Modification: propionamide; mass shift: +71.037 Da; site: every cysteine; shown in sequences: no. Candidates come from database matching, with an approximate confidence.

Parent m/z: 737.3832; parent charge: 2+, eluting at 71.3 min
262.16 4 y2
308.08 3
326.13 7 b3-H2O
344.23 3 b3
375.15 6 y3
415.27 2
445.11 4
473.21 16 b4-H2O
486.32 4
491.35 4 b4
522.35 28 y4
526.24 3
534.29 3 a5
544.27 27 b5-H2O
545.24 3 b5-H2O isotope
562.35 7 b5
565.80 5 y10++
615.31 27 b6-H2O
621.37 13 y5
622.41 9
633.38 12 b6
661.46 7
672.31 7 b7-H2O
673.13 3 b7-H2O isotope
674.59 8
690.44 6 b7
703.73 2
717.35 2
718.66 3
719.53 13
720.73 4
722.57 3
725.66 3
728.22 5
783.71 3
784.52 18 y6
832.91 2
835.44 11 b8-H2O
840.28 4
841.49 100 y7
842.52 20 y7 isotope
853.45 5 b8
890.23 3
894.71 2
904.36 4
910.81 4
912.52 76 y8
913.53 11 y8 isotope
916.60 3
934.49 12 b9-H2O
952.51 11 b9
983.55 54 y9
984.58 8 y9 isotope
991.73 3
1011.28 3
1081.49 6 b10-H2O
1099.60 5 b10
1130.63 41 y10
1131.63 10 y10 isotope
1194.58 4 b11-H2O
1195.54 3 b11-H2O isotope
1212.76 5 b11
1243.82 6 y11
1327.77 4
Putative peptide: ETIFAAGYVFLDK
Match confidence: near certain
Competing matches: none close
Molecular formula: C71H104N14O20
Monoisotopic mass: 1472.7551 Da
Cleavages seen: 10 of 12
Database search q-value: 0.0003
Order not fixed by the main ion series: E1-T2, D12-K13

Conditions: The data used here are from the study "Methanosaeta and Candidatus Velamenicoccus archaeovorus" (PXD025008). Conditions of this sample: run type: fraction series; organism: Methanosaeta and Candidatus Velamenicoccus archaeovorus (enrichment culture); material: cells; medium: methanogenic medium with limonene as carbon source; fraction: gel slice 10. Peptides were generated by digestion with trypsin. The mass spectrometer used was LTQ Orbitrap Velos, with CID as the fragmentation method. Low-resolution MS/MS; allow 0.5 m/z on fragment masses.